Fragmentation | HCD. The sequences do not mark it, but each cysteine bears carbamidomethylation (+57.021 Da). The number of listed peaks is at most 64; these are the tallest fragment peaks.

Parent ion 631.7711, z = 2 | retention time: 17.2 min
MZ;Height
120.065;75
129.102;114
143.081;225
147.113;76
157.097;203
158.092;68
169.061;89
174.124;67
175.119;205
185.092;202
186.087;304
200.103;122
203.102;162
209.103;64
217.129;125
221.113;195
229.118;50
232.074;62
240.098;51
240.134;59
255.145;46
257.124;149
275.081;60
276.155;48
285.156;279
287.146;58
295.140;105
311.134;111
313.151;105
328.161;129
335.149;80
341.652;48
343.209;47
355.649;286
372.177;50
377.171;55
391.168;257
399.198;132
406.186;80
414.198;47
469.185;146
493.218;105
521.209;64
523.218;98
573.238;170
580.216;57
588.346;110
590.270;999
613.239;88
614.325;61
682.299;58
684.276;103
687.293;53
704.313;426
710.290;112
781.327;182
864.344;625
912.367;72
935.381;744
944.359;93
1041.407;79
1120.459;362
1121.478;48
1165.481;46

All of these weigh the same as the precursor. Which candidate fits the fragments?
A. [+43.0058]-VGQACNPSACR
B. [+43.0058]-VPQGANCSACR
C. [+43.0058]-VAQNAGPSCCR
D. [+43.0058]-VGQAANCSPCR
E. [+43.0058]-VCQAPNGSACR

A, which is [+43.0058]-VGQACNPSACR. Matched b and y ions per candidate: 13 for A, 7 for B, 4 for C, 9 for D and 6 for E.

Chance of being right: 99%
Ions assigned: 143.081 b1, 157.097 int(PS-CO), 158.092 y1-NH3, 175.119 y1, 185.092 int(PS), 186.087 int(GQ), 200.103 b2, 232.074 int(AC), 257.124 int(GQA), 275.081 int(CN), 311.134 b3-NH3, 328.161 b3, 335.149 y2, 399.198 b4, 406.186 y3, 493.218 y4, 523.218 y9-H2O^2, 590.270 y5, 687.293 y6-NH3, 704.313 y6, 864.344 y7, 935.381 y8, 1120.459 y10